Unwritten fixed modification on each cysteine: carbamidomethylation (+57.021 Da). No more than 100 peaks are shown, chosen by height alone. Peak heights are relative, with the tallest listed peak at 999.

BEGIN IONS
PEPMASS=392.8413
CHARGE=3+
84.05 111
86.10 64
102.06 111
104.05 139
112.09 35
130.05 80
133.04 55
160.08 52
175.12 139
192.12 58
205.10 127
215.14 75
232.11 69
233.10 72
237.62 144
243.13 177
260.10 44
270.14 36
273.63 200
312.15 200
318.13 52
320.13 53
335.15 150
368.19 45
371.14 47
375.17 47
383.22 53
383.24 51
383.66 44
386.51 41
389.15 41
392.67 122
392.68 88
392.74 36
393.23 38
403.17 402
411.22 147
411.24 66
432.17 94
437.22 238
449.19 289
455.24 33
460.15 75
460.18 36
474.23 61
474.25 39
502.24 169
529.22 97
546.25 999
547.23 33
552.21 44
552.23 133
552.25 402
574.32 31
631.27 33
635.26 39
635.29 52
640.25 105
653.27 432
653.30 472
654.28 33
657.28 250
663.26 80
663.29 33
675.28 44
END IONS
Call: LECVEPNCR (0.99)
Modifications: only the fixed ones
Chemical formula: C46H77N15O17S2
Mass error: -3.6 ppm
Cleavages seen: 7 of 8
Precursor neutral mass: 1175.502 Da
Peak identities: imm(E-H2O) at 84.05 | imm(L/I) at 86.10 | imm(E) at 102.06 | imm(C(cam)) at 133.04 | y1+ at 175.12 | a2+ at 215.14 | b2+ at 243.13 | y4++ at 273.63 | y2-NH3+ at 318.13 | y2+ at 335.15 | a3+ at 375.17 | internal ECV at 389.15 | b3+ at 403.17 | y3-NH3+ at 432.17 | y3+ at 449.19 | b4+ at 502.24 | y4-NH3+ at 529.22 | y4+ at 546.25 | b5+ at 631.27 | y5-H2O+ at 657.28 | y5+ at 675.28

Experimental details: The sample was taken from Homo sapiens. Peptides were generated by digestion with trypsin. The data come from TripleTOF 5600.